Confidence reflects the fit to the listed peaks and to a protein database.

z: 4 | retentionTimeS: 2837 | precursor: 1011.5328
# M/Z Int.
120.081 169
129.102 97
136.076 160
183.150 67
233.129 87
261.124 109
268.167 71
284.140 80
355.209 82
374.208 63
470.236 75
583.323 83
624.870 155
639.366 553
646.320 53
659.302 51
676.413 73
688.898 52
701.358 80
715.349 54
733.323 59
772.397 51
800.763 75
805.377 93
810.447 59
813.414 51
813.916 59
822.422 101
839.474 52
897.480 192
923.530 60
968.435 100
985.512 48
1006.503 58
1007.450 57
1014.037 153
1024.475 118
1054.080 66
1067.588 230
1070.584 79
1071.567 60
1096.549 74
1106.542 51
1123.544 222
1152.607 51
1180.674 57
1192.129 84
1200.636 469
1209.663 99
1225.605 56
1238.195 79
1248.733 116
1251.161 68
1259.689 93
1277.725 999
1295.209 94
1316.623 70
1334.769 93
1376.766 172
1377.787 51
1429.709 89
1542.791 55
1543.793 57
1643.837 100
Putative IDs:
1) LGFTEEQYKYGLLTPYLGNTYSGAVPLGLSNILDHAK	very strong
Molecular formula: C187H284N44O56 | Monoisotopic mass: 4042.0728 Da | Precursor error: +7.2 ppm | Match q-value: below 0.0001 | From protein: Hydroxymethylglutaryl-CoA synthase (MMP1211, Q6LXY3) | Precursor neutral mass: 4042.102 Da | Order not fixed by the main ion series: L1-Q7, K9-G11, P15-Y16, N19-A24, G28-L29, N31-I32, H35-K37
Assignments: 355.209 [y3] | 470.236 [y4] | 583.323 [y5] | 810.447 [y7] | 897.480 [y8] | 1067.588 [y10] | 1180.674 [y11] | 1277.725 [y12] | 639.366 [y12(2+)] | 688.898 [y13(2+)] | 985.512 [y19(2+)] | 1014.037 [y20(2+)] | 1070.584 [y21(2+)] | 1200.636 [y23(2+)] | 800.763 [y23(3+)] | 1251.161 [y24(2+)] | 805.377 [b7] | 968.435 [b8] | 1316.623 [b11] | 1429.709 [b12] | 715.349 [b12(2+)] | 1542.791 [b13] | 1643.837 [b14] | 822.422 [b14(2+)] | 129.102 [y1-H2O] | 1192.129 [y23-NH3(2+)] | 659.302 [b6-H2O] | 813.414 [b14-H2O(2+)] | 813.916 [b14-NH3(2+)] | 233.129 [PY-CO internal] | 261.124 [PY internal] | 268.167 [AVP internal] | 374.208 [PYL internal] | 646.320 [PYLGNT internal] | 120.081 [imm. F] | 136.076 [imm. Y] | 1543.793 [b13+i]

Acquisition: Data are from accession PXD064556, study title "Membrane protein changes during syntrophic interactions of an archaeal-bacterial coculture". Species listed for the study: Nitratidesulfovibrio vulgaris str. Hildenborough and Methanococcus maripaludis S2. Experimental condition: treatment: monoculture; material: whole cells; medium: CCMA medium, anaerobic, 37 °C; time: stationary phase. The protease here was trypsin. Instrument used: Orbitrap Exploris 480. Fragmentation used: HCD.